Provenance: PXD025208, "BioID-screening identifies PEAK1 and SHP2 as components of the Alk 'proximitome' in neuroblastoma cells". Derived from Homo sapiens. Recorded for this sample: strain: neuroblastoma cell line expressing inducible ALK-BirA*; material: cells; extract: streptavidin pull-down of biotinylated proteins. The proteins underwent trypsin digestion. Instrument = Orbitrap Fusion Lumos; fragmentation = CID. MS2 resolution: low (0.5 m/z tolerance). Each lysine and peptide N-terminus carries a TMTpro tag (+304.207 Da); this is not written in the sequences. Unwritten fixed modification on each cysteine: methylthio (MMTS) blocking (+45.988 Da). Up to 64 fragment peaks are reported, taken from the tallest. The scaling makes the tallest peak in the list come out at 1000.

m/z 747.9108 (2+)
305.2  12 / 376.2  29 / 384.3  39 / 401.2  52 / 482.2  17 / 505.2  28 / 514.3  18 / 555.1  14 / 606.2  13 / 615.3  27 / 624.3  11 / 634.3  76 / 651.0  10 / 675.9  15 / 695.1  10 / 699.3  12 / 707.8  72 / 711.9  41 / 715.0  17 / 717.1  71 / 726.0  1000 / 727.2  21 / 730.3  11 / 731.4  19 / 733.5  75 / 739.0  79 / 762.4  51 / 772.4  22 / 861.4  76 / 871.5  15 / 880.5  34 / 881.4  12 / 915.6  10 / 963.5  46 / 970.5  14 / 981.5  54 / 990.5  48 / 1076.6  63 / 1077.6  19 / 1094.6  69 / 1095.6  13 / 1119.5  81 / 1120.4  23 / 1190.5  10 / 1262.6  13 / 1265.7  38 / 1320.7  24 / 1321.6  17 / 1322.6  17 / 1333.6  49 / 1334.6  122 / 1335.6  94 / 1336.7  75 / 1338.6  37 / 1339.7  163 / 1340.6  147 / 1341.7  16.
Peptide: AEEVFTLPER
Est. probability: 0.99
Also possible: none
PTMs: only the fixed ones
Chemical formula: C61[13C]7H108N14[15N]2O21
Monoisotopic mass: 1493.8050 Da
Bonds covered: 8 of 9
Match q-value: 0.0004
Protein match: NHS-like protein 2 (NHSL2, Q5HYW2)
Residues whose order the peaks leave open: P8-E9
Fragment matches: 376.2 b1, 384.3 y3-NH3, 401.2 y3, 505.2 b2, 514.3 y4, 615.3 y5, 634.3 b3, 733.5 b4, 739.0 p-H2O²⁺, 762.4 y6, 861.4 y7, 880.5 b5, 881.4 b5 13C, 963.5 b6-H2O, 981.5 b6, 990.5 y8, 1076.6 b7-H2O, 1077.6 b7-H2O 13C, 1094.6 b7, 1095.6 b7 13C, 1119.5 y9, 1120.4 y9 13C, 1320.7 b9, 1321.6 b9 13C